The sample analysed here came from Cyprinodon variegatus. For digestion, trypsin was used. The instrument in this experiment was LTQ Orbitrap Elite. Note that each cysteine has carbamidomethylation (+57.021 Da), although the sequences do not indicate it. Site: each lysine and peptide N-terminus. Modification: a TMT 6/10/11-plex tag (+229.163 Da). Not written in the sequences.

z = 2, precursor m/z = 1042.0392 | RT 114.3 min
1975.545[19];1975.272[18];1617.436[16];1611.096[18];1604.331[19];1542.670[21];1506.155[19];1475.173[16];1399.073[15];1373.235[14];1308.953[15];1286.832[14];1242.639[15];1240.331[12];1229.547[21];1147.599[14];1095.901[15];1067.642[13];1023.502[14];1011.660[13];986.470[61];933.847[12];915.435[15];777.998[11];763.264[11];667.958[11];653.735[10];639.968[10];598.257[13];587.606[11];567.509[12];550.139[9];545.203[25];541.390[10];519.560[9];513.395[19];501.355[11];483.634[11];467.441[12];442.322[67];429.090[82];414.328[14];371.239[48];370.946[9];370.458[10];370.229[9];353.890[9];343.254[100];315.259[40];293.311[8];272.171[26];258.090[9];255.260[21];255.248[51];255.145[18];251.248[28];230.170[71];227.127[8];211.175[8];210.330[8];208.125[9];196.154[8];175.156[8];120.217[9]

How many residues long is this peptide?
A total of 17 residues.

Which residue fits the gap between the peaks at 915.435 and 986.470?
Between the peaks lies a gap of 71.035, matching alanine (A), for which the residue mass is 71.037.

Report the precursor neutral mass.
2082.064 Da [(m/z − 1.00728) × 2].

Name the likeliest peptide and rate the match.
1) LVVPTDQDAPCTADVPR [near certain]

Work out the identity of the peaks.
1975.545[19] [unknown];1975.272[18] [unknown];1617.436[16] [unknown];1611.096[18] [unknown];1604.331[19] [unknown];1542.670[21] [y14];1506.155[19] [unknown];1475.173[16] [unknown];1399.073[15] [unknown];1373.235[14] [unknown];1308.953[15] [unknown];1286.832[14] [unknown];1242.639[15] [unknown];1240.331[12] [unknown];1229.547[21] [y11];1147.599[14] [unknown];1095.901[15] [unknown];1067.642[13] [unknown];1023.502[14] [unknown];1011.660[13] [unknown];986.470[61] [y9];933.847[12] [unknown];915.435[15] [y8];777.998[11] [unknown];763.264[11] [unknown];667.958[11] [unknown];653.735[10] [unknown];639.968[10] [unknown];598.257[13] [unknown];587.606[11] [unknown];567.509[12] [unknown];550.139[9] [unknown];545.203[25] [PCTAD internal];541.390[10] [b3];519.560[9] [unknown];513.395[19] [a3];501.355[11] [unknown];483.634[11] [unknown];467.441[12] [unknown];442.322[67] [b2];429.090[82] [unknown];414.328[14] [a2];371.239[48] [y3];370.946[9] [unknown];370.458[10] [unknown];370.229[9] [unknown];353.890[9] [unknown];343.254[100] [b1];315.259[40] [a1];293.311[8] [unknown];272.171[26] [y2];258.090[9] [unknown];255.260[21] [unknown];255.248[51] [unknown];255.145[18] [y2-NH3];251.248[28] [unknown];230.170[71] [intact tag];227.127[8] [unknown];211.175[8] [unknown];210.330[8] [unknown];208.125[9] [unknown];196.154[8] [unknown];175.156[8] [unknown];120.217[9] [unknown]

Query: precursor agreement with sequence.
The error is +1.0 ppm, given a calculated m/z of 1042.0382.

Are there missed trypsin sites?
No site was missed.